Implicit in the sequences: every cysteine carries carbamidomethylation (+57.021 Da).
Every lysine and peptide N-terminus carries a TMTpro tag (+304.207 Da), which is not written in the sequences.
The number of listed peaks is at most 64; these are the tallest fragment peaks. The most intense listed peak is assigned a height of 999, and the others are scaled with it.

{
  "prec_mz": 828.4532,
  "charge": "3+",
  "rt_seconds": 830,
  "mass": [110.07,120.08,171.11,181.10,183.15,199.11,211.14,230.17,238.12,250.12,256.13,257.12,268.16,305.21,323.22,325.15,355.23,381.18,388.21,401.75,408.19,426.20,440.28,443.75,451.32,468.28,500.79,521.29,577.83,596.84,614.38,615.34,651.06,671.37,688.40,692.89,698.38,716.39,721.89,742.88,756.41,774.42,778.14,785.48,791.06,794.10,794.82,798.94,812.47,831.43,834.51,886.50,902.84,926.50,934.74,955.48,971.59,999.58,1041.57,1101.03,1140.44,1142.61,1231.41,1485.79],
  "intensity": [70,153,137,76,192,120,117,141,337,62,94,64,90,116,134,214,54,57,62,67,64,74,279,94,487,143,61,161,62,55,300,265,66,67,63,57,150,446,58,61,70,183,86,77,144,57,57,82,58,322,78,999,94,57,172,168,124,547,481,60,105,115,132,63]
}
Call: YFTLGLPTGSTPLGCYK
Confidence in the match: 99%
Modified residues: only the fixed ones; Formula: C103[13C]14H181N21[15N]4O31S; Precursor mass error: -2.0 ppm; Explained intensity: 69%; Backbone bonds with an ion: 11 of 16; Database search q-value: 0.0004; Order taken from the database: L4-G5, P7-S10, P12-L13
Fragment assignments: 120.08 (F immonium) | 171.11 (int. LG) | 181.10 (int. PT-H2O) | 183.15 (int. LP-CO) | 199.11 (int. PT) | 211.14 (int. LP) | 238.12 (int. PTG-H2O) | 256.13 (int. PTG) | 268.16 (int. GLP) | 305.21 (cleaved tag) | 440.28 (a1) | 451.32 (y1) | 468.28 (b1) | 521.29 (y6++) | 614.38 (y2) | 615.34 (b2) | 688.40 (a3) | 698.38 (b3-H2O) | 716.39 (b3) | 742.88 (y11++) | 756.41 (y3-H2O) | 774.42 (y3) | 831.43 (y4) | 886.50 (b5) | 926.50 (y15-NH3++) | 971.59 (a6) | 999.58 (b6) | 1041.57 (y6) | 1142.61 (y7)

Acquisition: Sample species: Homo sapiens. Conditions of this sample: run type: fraction series; material: spinal cord tissue; extract: high-pH reversed-phase peptide fraction; fraction: 49. Proteins were cut into peptides with trypsin. Precursors were fragmented using HCD; instrument: Orbitrap Astral.